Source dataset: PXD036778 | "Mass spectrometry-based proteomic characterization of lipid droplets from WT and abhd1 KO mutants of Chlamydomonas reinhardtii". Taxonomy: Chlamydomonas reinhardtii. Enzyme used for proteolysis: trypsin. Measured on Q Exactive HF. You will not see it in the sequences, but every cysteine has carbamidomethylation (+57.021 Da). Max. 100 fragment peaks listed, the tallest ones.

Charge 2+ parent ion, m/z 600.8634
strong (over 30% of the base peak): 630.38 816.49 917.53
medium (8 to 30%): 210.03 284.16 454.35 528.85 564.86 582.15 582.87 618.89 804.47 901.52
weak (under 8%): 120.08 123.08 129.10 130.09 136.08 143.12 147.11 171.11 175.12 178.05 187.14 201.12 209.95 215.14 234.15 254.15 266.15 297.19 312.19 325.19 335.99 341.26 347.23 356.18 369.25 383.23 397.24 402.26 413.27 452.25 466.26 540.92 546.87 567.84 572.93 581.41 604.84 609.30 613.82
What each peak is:
- 147.11: y1 +K
- 234.15: y2 +S
- 347.23: y3 +L
- 630.38: y6 +PSV
- 816.49: y8 +SV
- 917.53: y9 +T
- 171.11: b2 +AV
- 129.10: y1-H2O
- 130.09: y1-NH3
- 143.12: a2
- 187.14: internal IT-CO
- 201.12: internal LS
- 215.14: internal IT
- 266.15: internal SVP-H2O
- 284.16: internal SVP
- 383.23: internal VPSV
- 397.24: internal PSVL
Peptide candidates:
#1 AVITSVPSVLSK (0.99)
Modified residues: none
Formula: C54H97N13O17
Bond coverage: 7 of 11
Source protein: Chitin-binding type-2 domain-containing protein (CHLRE_08g363100v5, A0A2K3DGN6)
Species: Chlamydomonas reinhardtii
Neutral mass: 1199.712 Da
Residues the ladder does not order: A1-V2, S5-V6, P7-V9